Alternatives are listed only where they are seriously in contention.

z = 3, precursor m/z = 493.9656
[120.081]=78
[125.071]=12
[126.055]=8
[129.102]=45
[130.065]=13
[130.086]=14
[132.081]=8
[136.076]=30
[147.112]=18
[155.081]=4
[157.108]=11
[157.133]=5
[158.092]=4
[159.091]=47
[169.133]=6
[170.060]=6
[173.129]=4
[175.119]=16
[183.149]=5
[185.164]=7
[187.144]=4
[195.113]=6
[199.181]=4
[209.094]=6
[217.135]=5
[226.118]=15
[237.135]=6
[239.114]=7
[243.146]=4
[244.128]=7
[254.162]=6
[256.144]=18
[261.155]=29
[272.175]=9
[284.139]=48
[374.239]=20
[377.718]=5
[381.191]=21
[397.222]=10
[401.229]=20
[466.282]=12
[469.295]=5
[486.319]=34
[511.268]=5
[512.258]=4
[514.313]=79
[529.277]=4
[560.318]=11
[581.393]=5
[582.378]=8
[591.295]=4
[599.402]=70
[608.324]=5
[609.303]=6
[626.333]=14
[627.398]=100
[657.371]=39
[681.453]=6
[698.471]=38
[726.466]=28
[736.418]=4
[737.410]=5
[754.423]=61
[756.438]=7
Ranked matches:
1. RPFLIVPPWINK - confident
Calculated monoisotopic mass: 1478.8762 Da; Share of listed intensity explained: 76%; Neutral mass: 1478.875 Da; Stretches of unproven order: R1-P2
Annotated peaks: {"627.398": "b5", "514.313": "b4", "120.081": "F immonium", "599.402": "a5", "754.423": "y6", "284.139": "int(PW)", "159.091": "W immonium", "129.102": "y1-18", "657.371": "y5", "698.471": "a6", "486.319": "a4", "261.155": "y2", "726.466": "b6", "381.191": "int(PPW)", "401.229": "b3", "374.239": "y3", "147.112": "y1", "256.144": "int(PW-28)", "130.086": "y1-17", "560.318": "y4", "397.222": "int(PWI)", "244.128": "y2-17", "195.113": "int(PP)", "237.135": "b2-17", "254.162": "b2", "377.718": "y6^2", "511.268": "int(PWIN)", "243.146": "y2-18"}

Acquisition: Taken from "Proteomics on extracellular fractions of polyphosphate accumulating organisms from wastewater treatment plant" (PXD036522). An enrichment culture of polyphosphate accumulating organisms (dominated by Ca. Accumulibacter and Dechloromonas) was grown in an anaerobic-aerobic sequencing batch reactor simulating enhanced biological phosphate removal. The carbon source was switched to uniformly 13C-labelled acetate for 32 cycles (8 days), and biomass was sampled at the end of aerobic phases to follow 13C incorporation into extracellular polymeric substance proteins and estimate protein turnover. Sample conditions: organism: polyphosphate accumulating organism enrichment (Ca. Accumulibacter, Dechloromonas); material: extracellular polymeric substances of enrichment biomass; treatment: 13C-acetate labelling; medium: mineral medium with acetate and yeast extract; setting: anaerobic-aerobic sequencing batch reactor, end of aerobic phase; extract: alkaline EPS extraction (0.1 M NaOH, 80 °C). The proteins underwent trypsin digestion. Acquisition details: instrument Q Exactive, fragmentation HCD.